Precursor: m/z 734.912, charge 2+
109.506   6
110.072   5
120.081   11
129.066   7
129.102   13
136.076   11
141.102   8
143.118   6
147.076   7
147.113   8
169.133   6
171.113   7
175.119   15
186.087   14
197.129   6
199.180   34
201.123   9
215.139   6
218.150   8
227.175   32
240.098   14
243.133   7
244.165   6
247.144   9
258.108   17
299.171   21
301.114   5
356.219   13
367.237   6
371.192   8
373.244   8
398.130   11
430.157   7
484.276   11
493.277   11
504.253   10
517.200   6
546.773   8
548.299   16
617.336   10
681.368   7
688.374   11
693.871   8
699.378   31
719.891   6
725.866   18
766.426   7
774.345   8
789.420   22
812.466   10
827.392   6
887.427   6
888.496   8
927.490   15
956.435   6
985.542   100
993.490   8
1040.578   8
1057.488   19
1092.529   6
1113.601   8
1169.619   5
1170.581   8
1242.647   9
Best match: LLEQPVTALSGGQR [99%]
Modified residues: none
Bond coverage: 9 of 13
Precursor neutral mass: 1467.809 Da
Termini: one end was not made by the enzyme
Residues whose order the peaks leave open: S10-Q13
Fragment matches:
169.13,internal PV-CO
175.12,y1
186.09,internal GQ
197.13,internal PV
199.18,a2
201.12,internal VT
215.14,internal LE-CO
227.18,b2
240.10,internal EQ-H2O
243.13,internal LE
258.11,internal EQ
356.22,b3
371.19,internal LEQ
484.28,b4
493.28,y10^2+
504.25,y5
548.30,y11-H2O^2+
617.34,y6
688.37,y7
789.42,y8
888.50,y9
985.54,y10
1113.60,y11
1242.65,y12

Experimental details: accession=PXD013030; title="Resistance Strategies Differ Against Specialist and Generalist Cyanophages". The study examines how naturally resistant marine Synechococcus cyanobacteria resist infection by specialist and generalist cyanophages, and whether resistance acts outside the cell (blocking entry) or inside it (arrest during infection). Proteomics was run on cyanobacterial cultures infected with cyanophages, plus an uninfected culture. Recorded for this sample: organism: Synechococcus; treatment: cyanophage infection. Protease: trypsin. How were the spectra acquired? On Q Exactive, using HCD.